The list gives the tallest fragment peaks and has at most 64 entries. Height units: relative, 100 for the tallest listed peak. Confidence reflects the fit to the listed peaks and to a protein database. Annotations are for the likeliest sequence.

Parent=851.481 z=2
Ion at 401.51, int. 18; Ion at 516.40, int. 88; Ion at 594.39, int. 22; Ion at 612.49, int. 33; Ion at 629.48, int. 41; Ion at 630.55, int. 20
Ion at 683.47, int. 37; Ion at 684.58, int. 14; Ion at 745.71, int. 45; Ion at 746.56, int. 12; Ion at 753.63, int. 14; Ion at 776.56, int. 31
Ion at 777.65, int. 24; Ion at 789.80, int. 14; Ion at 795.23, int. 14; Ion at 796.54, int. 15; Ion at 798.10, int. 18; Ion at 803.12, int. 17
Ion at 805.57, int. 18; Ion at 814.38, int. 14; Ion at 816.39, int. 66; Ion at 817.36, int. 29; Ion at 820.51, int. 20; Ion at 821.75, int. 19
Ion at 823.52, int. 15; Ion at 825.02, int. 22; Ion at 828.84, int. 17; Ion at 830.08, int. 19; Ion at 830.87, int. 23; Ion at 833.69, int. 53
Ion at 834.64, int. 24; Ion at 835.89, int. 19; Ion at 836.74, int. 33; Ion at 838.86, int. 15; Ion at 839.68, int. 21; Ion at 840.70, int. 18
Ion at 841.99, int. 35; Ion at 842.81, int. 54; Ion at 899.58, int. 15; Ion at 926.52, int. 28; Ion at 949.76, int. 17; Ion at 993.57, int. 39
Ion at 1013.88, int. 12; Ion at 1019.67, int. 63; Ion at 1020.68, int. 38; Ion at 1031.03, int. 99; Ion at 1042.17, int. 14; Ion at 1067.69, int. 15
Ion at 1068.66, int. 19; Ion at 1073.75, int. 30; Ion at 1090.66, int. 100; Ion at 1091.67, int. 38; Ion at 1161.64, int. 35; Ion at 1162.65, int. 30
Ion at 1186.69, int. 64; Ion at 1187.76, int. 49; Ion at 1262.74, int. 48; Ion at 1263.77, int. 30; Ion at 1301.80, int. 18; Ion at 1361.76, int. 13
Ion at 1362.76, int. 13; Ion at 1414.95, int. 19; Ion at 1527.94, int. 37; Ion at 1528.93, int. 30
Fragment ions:
401.51,y3 +LIR
516.40,y4 +D
629.48,y5 +L
776.56,y6 +F
1019.67,y8 +D(cam)A
1090.66,y9 +A
1161.64,y10 +A
1262.74,y11 +T
1361.76,y12 +V
745.71,y13^2 +Q
795.23,y14^2 +V
612.49,b6
683.47,b7 +A
926.52,b9 +D(cam)A
1073.75,b10 +F
1186.69,b11 +L
1301.80,b12 +D
1414.95,b13 +L
1527.94,b14 +I
594.39,b6-H2O
842.81,p-H2O^2
630.55,y5+i
684.58,b7+i
1020.68,y8+i
1091.67,y9+i
1162.65,y10+i
1187.76,b11+i
1263.77,y11+i
1362.76,y12+i
1528.93,b14+i
Candidate sequences:
* IVQVTAAD(cam)AFLDLIR: 70%

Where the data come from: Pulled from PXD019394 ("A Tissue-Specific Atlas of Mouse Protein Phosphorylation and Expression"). The origin of the sample is Mus musculus. Experimental condition: run type: fraction series; material: brain; extract: whole proteome, in-gel tryptic digest; fraction: 7. Peptides were produced with trypsin as the protease. Which instrument and fragmentation? LTQ Orbitrap and CID. Fragment masses are of low resolution, good to about 0.5 m/z.